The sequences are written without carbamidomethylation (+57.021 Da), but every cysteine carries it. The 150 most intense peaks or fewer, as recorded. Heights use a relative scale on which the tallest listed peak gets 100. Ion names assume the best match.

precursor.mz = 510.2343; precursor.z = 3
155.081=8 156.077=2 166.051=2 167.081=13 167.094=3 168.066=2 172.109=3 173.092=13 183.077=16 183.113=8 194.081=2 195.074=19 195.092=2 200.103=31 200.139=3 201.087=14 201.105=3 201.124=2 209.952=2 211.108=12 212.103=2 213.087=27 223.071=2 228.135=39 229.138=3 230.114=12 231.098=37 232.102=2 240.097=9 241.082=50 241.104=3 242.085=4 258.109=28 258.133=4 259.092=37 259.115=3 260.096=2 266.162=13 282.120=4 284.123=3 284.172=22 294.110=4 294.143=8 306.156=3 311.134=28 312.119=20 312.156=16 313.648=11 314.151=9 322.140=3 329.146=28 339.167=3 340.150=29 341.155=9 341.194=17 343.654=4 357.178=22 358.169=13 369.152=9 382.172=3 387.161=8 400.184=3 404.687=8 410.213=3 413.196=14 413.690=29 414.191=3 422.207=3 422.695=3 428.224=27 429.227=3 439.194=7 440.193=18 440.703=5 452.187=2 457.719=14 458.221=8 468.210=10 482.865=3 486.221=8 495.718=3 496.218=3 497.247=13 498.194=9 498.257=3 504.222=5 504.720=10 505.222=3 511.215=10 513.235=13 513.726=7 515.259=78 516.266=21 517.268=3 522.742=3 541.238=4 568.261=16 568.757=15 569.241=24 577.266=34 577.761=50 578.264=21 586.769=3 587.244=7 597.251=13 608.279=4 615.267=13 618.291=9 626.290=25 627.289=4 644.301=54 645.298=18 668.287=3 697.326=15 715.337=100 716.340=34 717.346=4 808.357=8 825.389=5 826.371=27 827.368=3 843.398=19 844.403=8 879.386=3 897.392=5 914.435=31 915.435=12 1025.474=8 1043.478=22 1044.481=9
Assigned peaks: 284.172 [y2 +HK] | 341.194 [y3 +G] | 428.224 [y4 +S] | 515.259 [y5 +S] | 258.133 [y5++] | 644.301 [y6 +E] | 715.337 [y7 +A] | 358.169 [y7++] | 843.398 [y8 +Q] | 422.207 [y8++] | 914.435 [y9 +A] | 457.719 [y9++] | 1043.478 [y10 +E] | 259.092 [b2 +EE] | 486.221 [b4 +VQ] | 615.267 [b5 +E] | 266.162 [y2-H2O] | 410.213 [y4-H2O] | 497.247 [y5-H2O] | 626.290 [y6-H2O] | 313.648 [y6-H2O++] | 697.326 [y7-H2O] | 825.389 [y8-H2O] | 826.371 [y8-NH3] | 413.196 [y8-H2O++] | 413.690 [y8-NH3++] | 1025.474 [y10-H2O] | 513.235 [y10-H2O++] | 513.726 [y10-NH3++] | 577.266 [y11-H2O++] | 577.761 [y11-NH3++] | 241.082 [b2-H2O] | 340.150 [b3-H2O] | 468.210 [b4-H2O] | 597.251 [b5-H2O] | 668.287 [b6-H2O] | 231.098 [a2] | 172.109 [internal AQ-CO] | 173.092 [internal EA-CO] | 183.077 [internal EA-H2O] | 200.103 [internal AQ] | 200.139 [internal VQ-CO] | 201.087 [internal EA] | 228.135 [internal VQ] | 230.114 [internal QE-CO] | 240.097 [internal QE-H2O] | 258.109 [internal QE] | 282.120 [internal SGH] | 311.134 [internal QEA-H2O] | 329.146 [internal QEA] | 339.167 [internal EVQ-H2O] | 357.178 [internal EVQ] | 369.152 [internal SSGH] | 400.184 [internal EAQA] | 201.105 [internal AQ iso1] | 229.138 [internal VQ iso1] | 232.102 [a2 iso1] | 242.085 [b2-H2O iso1] | 259.115 [internal QE iso1] | 260.096 [b2 iso1] | 314.151 [y6-H2O++ iso1] | 341.155 [b3-H2O iso1] | 414.191 [y8-NH3++ iso1] | 429.227 [y4 iso1] | 458.221 [y9++ iso1] | 516.266 [y5 iso1] | 517.268 [y5 iso2] | 578.264 [y11-NH3++ iso1] | 627.289 [y6-H2O iso1] | 716.340 [y7 iso1] | 717.346 [y7 iso2] | 827.368 [y8-NH3 iso1] | 844.403 [y8 iso1] | 915.435 [y9 iso1] | 1044.481 [y10 iso1]
Possible sequences:
1. EEVQEAQAESSGHK [high, 99%]
Calculated monoisotopic mass: 1527.6801 Da
Explained intensity: 77%
Bond coverage: 10 of 13
Protein match: ATP-dependent Clp protease ATP-binding subunit ClpX (clpX, Q9I2U0)
Measured neutral mass: 1527.681 Da
Order not fixed by the main ion series: V3-Q4, H13-K14

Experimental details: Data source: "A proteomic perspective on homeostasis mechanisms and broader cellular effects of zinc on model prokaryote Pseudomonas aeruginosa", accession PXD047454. Source organism: Pseudomonas aeruginosa PAO1. Proteomic study of how zinc availability affects Pseudomonas aeruginosa, comparing cultures grown in M9 minimal medium with or without 14.2 µM added Zn2+. Strain MPAO1 and a cntM knockout unable to make the zinc-complexing metabolite pseudopaline were used, with biological triplicates analysed by both DDA and DIA. Enzyme used for proteolysis: trypsin. Measured on Q Exactive.